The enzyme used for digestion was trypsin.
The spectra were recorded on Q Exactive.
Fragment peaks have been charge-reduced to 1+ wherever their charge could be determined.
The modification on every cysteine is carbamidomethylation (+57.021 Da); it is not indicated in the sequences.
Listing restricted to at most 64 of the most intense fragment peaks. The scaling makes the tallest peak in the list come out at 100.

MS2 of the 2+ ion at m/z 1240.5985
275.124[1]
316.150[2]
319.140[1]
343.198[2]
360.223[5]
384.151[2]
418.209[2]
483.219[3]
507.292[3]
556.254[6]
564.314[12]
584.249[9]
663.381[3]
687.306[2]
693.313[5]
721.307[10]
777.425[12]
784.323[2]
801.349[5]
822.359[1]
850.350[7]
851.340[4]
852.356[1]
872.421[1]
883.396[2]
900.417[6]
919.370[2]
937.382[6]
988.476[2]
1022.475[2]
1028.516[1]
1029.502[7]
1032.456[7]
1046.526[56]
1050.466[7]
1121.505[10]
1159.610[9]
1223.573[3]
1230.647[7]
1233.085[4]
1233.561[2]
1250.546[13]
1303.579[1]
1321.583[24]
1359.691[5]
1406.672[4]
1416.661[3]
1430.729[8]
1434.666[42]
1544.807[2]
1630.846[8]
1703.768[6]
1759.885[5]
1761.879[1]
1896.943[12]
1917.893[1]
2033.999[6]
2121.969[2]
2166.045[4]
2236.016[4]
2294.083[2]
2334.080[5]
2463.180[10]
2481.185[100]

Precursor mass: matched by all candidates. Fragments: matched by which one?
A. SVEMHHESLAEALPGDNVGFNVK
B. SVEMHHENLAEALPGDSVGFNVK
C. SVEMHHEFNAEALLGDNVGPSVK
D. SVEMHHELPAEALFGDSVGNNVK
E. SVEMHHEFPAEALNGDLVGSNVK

SVEMHHESLAEALPGDNVGFNVK, candidate A.

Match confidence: almost certain, 99%
Fragment annotation: 360.223 y3; 507.292 y4; 564.314 y5; 663.381 y6; 777.425 y7; 1046.526 y10; 1159.610 y11; 1230.647 y12; 1359.691 y13; 1430.729 y14; 1630.846 y16; 1759.885 y17; 1896.943 y18; 2033.999 y19; 2294.083 y21; 316.150 b3; 584.249 b5; 721.307 b6; 850.350 b7; 937.382 b8; 1050.466 b9; 1121.505 b10; 1250.546 b11; 1321.583 b12; 1434.666 b13; 1703.768 b16; 2334.080 b22; 343.198 y3-17; 1028.516 y10-18; 1029.502 y10-17; 919.370 b8-18; 1032.456 b9-18; 1303.579 b12-18; 1416.661 b13-18; 556.254 a5; 693.313 a6; 822.359 a7; 1022.475 a9; 1406.672 a13; 275.124 HH internal; 319.140 GFN internal; 384.151 PGDN internal; 418.209 NVGF internal; 483.219 PGDNV internal